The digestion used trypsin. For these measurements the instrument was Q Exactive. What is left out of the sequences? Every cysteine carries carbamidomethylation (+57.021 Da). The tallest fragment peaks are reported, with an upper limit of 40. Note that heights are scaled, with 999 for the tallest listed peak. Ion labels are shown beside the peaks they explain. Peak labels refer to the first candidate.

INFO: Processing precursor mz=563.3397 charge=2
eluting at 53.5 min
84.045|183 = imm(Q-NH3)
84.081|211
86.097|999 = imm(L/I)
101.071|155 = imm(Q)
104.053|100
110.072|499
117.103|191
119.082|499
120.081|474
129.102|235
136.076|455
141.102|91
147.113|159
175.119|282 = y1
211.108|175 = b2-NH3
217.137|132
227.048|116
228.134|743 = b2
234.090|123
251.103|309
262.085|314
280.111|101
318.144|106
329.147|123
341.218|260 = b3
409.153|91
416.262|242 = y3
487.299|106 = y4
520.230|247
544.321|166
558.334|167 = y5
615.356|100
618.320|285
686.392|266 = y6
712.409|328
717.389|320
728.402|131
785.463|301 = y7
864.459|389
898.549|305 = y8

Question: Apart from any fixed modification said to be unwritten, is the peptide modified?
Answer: No.

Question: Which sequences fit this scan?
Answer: VQLVQAAIQR (0.99)
Likely co-fragmented peptide: TCFVSDLQR/2 at m/z 563.27, with b2 262.09, b3 409.15, y5 618.32, y6 717.39, y7 864.46